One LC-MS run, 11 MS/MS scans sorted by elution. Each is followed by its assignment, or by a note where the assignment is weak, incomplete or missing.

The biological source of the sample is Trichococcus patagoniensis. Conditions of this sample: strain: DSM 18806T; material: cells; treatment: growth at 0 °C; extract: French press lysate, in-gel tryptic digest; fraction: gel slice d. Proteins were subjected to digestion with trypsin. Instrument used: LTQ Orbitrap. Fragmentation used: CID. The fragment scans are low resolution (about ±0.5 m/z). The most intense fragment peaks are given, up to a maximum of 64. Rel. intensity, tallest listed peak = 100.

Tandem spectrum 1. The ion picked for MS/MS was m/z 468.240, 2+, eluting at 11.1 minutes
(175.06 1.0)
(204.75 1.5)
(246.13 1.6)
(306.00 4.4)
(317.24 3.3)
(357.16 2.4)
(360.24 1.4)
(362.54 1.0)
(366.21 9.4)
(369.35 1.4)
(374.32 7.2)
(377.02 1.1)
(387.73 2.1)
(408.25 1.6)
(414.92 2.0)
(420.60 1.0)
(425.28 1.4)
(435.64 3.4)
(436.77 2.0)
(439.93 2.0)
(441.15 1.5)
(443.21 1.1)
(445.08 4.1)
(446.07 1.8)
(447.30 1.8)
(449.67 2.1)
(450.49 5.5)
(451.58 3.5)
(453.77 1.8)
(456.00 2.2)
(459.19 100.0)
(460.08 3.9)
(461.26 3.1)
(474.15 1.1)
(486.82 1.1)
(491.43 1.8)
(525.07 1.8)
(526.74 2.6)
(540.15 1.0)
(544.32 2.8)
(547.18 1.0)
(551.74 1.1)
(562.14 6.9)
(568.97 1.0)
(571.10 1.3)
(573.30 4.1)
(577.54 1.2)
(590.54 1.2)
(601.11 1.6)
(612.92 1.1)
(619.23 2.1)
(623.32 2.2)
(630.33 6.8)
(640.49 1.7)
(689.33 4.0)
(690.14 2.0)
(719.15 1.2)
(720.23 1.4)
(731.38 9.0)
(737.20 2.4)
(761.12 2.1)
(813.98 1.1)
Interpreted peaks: -
Putative peptide: unknown
Measured neutral mass: 934.465 Da

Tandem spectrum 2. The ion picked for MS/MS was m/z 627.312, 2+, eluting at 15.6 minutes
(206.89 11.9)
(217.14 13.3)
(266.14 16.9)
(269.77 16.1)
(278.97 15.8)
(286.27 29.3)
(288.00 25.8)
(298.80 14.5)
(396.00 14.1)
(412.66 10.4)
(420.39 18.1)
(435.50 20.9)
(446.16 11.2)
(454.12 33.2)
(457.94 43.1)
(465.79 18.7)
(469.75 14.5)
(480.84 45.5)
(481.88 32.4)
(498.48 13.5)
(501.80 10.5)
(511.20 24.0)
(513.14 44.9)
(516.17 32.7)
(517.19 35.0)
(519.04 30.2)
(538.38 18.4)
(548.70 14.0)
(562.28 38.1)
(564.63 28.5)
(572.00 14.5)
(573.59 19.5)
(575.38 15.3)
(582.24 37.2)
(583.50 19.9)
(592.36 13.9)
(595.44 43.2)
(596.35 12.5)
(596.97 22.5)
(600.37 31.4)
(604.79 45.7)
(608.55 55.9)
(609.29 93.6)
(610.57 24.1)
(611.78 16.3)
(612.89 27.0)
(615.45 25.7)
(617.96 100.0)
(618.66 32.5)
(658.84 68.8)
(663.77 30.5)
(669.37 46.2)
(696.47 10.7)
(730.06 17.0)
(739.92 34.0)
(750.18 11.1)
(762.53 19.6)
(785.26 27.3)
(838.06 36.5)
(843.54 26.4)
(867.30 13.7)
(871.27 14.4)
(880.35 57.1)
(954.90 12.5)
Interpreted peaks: -
Putative peptide: unassigned
Measured neutral mass: 1252.609 Da

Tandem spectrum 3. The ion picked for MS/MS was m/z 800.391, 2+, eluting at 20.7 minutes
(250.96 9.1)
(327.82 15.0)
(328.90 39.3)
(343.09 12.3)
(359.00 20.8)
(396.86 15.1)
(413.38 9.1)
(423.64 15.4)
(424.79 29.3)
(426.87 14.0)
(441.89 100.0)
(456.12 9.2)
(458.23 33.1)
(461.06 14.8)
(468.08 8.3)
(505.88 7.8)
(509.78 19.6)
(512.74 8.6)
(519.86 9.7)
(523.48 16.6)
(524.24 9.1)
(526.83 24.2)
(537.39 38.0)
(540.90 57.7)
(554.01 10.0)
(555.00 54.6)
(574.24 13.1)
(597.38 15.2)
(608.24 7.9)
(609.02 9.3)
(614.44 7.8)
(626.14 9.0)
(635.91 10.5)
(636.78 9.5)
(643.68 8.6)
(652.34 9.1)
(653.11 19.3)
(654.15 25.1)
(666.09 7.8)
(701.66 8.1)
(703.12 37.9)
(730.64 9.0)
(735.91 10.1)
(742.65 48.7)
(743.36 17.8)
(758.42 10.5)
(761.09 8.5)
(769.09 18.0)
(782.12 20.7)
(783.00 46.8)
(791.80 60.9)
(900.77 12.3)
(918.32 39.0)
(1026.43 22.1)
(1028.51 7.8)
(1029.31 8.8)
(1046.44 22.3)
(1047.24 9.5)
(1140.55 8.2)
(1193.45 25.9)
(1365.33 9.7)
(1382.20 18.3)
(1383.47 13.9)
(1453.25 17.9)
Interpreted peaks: -
Putative peptide: unassigned
Measured neutral mass: 1598.767 Da

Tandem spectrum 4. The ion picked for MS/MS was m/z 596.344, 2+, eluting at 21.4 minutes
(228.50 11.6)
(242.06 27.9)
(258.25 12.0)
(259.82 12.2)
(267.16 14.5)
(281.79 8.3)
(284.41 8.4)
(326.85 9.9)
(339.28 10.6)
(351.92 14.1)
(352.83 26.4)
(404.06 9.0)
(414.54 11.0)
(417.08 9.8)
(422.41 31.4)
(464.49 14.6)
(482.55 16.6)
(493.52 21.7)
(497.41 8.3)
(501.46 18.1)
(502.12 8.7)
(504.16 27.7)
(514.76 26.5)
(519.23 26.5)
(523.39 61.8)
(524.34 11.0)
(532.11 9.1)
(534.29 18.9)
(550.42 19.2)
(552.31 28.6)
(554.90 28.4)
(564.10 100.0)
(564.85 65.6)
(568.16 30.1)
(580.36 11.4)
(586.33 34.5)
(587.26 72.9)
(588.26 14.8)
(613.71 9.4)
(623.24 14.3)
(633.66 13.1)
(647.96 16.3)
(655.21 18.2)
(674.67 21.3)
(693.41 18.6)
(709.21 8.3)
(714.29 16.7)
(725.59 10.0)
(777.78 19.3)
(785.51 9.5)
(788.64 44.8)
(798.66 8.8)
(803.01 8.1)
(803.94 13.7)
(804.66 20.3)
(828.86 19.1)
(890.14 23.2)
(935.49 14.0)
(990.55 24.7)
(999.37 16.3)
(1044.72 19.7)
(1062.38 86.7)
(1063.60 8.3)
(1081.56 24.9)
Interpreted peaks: -
Putative peptide: unknown
Measured neutral mass: 1190.673 Da

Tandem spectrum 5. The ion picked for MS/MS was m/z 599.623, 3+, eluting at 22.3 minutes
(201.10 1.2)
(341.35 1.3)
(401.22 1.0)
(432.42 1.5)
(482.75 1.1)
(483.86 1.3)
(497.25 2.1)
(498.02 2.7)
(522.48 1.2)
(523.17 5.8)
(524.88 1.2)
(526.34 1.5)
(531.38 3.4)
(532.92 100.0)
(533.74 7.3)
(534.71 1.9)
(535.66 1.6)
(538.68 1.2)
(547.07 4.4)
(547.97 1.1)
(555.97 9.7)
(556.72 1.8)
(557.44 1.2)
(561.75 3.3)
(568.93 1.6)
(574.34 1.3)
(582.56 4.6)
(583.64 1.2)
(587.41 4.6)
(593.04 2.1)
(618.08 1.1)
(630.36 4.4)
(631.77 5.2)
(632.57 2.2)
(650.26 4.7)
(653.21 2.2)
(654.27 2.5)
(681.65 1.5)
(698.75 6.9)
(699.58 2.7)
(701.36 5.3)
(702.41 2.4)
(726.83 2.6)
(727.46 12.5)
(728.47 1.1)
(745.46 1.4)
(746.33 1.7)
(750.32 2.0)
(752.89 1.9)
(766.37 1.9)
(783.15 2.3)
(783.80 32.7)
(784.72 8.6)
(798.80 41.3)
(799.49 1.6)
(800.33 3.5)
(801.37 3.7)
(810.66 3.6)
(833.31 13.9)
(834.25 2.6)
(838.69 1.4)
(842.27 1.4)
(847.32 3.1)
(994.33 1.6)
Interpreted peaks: -
Putative peptide: unidentified
Measured neutral mass: 1795.847 Da

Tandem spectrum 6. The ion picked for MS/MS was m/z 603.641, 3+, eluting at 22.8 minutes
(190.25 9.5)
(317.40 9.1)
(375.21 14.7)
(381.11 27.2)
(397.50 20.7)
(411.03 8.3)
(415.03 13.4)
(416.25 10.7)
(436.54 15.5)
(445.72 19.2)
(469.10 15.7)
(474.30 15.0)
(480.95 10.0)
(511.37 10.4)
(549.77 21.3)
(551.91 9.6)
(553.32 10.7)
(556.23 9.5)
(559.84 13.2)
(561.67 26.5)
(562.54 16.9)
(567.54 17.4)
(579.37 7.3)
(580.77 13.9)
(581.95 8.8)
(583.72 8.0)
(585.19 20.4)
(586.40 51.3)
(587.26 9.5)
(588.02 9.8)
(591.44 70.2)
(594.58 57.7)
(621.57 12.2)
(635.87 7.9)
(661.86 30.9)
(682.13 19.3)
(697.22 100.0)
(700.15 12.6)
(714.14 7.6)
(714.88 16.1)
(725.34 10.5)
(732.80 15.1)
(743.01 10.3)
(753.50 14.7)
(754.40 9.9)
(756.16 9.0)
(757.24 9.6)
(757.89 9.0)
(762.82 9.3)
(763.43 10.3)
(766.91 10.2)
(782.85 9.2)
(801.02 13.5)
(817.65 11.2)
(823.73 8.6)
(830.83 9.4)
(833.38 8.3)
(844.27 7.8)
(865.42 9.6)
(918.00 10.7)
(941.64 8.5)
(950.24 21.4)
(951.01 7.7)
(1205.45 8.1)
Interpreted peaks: -
Putative peptide: unidentified
Measured neutral mass: 1807.901 Da

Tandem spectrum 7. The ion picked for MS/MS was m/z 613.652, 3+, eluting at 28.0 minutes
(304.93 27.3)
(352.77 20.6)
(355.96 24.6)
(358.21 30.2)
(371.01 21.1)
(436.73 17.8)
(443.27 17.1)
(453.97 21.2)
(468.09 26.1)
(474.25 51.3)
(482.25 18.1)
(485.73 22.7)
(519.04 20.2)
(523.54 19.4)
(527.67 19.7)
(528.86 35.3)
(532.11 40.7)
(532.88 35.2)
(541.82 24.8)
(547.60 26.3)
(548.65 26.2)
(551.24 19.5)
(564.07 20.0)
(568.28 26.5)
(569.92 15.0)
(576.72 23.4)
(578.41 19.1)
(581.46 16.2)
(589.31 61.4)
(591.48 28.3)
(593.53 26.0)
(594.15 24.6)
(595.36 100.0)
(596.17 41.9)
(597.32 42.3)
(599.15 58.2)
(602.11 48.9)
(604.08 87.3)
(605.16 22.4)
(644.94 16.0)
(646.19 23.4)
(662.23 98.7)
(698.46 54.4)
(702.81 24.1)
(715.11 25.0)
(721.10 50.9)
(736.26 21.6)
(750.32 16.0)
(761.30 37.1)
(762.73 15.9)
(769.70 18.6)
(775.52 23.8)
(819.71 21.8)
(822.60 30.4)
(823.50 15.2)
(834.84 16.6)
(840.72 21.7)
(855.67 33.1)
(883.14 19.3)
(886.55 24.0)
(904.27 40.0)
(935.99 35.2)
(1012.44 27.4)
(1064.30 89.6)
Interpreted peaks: {"304.93": "y3 +TGK", "662.23": "y6 +NDQ", "904.27": "y8 +EI", "855.67": "y15++", "468.09": "b8++", "1064.30": "b9 +E", "589.31": "b10++ +I", "646.19": "b11++ +N", "482.25": "b5-NH3"}
Putative peptide: KLLSGC[Carbamidomethyl]YIEINDQTGK - strong
Intensity explained: 21%; Measured neutral mass: 1837.934 Da

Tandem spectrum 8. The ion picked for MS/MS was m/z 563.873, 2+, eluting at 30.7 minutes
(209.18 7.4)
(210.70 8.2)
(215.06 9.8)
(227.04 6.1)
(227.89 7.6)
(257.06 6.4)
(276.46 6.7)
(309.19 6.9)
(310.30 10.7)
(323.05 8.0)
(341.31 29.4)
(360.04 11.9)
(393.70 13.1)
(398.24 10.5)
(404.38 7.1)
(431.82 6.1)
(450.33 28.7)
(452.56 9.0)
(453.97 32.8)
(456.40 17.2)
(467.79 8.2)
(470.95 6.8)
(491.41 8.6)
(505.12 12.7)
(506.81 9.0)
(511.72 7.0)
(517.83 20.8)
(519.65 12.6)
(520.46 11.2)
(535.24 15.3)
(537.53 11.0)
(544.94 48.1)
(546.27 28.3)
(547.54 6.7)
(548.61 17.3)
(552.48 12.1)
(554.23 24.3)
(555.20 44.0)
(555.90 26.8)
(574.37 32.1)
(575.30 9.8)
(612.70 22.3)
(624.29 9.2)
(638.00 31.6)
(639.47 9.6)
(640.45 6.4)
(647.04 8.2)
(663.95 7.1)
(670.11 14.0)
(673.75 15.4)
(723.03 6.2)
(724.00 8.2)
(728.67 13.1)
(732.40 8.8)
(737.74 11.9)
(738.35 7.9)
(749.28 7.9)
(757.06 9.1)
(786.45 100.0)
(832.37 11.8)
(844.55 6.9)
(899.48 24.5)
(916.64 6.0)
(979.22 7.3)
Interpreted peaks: {"404.38": "y3 +KTR", "574.37": "y5 +GI", "786.45": "y7 +LV", "899.48": "y8 +I", "450.33": "y8++", "506.81": "y9++ +L", "341.31": "b3 +NLI", "453.97": "b4 +L", "535.24": "b5-H2O", "555.20": "prec-H2O++", "575.30": "y5 iso1"}
Putative peptide: NLILVGIKTR - very strong
Intensity explained: 34%; Measured neutral mass: 1125.731 Da

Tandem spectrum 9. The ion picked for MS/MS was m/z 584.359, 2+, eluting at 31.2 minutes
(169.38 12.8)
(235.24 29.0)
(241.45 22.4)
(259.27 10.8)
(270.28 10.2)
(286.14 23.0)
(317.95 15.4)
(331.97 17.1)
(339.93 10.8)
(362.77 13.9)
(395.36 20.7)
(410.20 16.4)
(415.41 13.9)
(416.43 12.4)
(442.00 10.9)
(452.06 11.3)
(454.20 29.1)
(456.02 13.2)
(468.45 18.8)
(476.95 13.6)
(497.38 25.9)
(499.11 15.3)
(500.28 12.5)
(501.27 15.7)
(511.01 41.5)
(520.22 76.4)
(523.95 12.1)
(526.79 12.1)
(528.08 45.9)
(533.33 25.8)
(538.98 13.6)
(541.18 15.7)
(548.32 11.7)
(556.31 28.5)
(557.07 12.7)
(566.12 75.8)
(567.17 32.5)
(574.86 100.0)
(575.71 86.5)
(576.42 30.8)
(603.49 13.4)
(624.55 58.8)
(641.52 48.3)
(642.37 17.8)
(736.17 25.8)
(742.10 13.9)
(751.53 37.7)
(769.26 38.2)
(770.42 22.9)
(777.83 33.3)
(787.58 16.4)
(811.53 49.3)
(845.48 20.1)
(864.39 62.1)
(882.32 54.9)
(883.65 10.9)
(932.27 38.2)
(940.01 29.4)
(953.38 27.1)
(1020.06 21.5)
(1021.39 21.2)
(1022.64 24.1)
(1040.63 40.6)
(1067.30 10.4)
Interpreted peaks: {"528.08": "y4", "641.52": "y5 +I", "769.26": "y6 +K", "882.32": "y7 +I", "286.14": "b2 +VW", "1021.39": "b8", "574.86": "prec-H2O++", "642.37": "y5 iso1", "770.42": "y6 iso1"}
Putative peptide: VWIKIFPHK - strong
Intensity explained: 21%; Measured neutral mass: 1166.703 Da

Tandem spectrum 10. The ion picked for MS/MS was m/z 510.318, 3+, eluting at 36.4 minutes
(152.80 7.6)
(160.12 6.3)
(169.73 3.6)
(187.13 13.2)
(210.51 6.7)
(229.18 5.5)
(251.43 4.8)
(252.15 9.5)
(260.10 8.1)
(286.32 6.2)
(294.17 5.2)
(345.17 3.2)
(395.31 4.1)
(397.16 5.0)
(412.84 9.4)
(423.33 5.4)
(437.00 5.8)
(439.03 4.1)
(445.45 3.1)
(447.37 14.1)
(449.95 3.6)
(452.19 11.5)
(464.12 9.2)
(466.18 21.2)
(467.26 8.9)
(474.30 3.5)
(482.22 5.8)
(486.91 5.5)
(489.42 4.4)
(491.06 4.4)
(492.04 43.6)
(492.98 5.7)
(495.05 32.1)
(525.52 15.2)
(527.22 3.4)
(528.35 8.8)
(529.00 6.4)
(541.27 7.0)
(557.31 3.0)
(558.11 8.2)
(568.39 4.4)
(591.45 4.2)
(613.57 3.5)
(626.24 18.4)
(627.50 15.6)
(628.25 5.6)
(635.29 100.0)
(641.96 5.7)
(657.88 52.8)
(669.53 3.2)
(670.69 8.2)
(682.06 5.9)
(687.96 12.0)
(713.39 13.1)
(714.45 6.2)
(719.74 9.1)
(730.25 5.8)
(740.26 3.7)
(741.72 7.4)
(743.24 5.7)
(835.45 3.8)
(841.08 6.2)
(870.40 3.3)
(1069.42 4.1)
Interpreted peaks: {"260.10": "y2 +IK", "558.11": "y10++", "657.88": "y12++ +AK", "713.39": "b7", "635.29": "b12++", "397.16": "b4-NH3", "626.24": "b12-H2O++", "187.13": "a2"}
Putative peptide: TIAKEVAKSLLDIK - strong
Intensity explained: 34%; Measured neutral mass: 1527.932 Da

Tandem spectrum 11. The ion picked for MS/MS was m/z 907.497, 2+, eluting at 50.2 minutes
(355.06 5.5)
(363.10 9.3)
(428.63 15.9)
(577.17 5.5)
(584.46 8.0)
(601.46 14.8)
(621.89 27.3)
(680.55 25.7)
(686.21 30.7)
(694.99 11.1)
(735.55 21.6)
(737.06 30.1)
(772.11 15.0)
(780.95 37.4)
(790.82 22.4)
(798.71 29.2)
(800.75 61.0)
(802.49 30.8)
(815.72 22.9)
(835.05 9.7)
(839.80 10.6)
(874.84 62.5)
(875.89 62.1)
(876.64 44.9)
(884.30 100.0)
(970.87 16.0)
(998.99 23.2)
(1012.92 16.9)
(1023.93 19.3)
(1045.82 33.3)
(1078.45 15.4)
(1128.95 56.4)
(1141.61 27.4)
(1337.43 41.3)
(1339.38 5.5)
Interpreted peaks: -
Putative peptide: no confident match
Measured neutral mass: 1812.979 Da